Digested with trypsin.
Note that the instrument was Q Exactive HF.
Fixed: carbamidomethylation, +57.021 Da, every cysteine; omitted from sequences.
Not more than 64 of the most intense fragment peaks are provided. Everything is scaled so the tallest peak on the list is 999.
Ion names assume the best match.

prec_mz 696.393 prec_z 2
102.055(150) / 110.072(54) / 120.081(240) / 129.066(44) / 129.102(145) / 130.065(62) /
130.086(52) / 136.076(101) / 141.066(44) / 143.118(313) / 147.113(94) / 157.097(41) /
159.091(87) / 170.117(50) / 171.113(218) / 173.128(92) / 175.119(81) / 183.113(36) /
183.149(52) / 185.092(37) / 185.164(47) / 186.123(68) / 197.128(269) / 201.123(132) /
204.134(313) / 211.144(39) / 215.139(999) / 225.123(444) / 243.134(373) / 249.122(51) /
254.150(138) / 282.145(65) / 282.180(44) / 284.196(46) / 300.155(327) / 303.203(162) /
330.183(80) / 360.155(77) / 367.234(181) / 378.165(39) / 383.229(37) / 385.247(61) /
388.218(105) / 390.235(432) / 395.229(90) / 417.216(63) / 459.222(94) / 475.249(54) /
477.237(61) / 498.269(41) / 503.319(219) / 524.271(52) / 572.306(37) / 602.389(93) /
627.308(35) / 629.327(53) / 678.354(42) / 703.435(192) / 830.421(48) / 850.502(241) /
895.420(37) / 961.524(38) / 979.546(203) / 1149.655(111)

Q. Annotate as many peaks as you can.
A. a1 at 102.055, F immonium at 120.081, y1-H2O at 129.102, y1-NH3 at 130.086, LG-CO internal at 143.118, y1 at 147.113, VG internal at 157.097, LG internal at 171.113, TV-CO internal at 173.128, TV-H2O internal at 183.113, y2-H2O at 186.123, TV internal at 201.123, y2 at 204.134, a2 at 215.139, b2-H2O at 225.123, b2 at 243.134, FT internal at 249.122, b3-H2O at 282.145, LGL internal at 284.196, b3 at 300.155, y3 at 303.203, EFT-H2O internal at 360.155, EFT internal at 378.165, y4 at 390.235, b4-H2O at 395.229, EFTV internal at 477.237, y5 at 503.319, b5-H2O at 524.271, y6 at 602.389, y7 at 703.435, y8 at 850.502, y9 at 979.546, y11 at 1149.655

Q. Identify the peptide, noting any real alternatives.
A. {"ELGLEFTVISVGK": 0.99}

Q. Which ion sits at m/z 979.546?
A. m/z 979.546 is labelled y9, which refers to the last 9 residues (EFTVISVGK), charge 1+.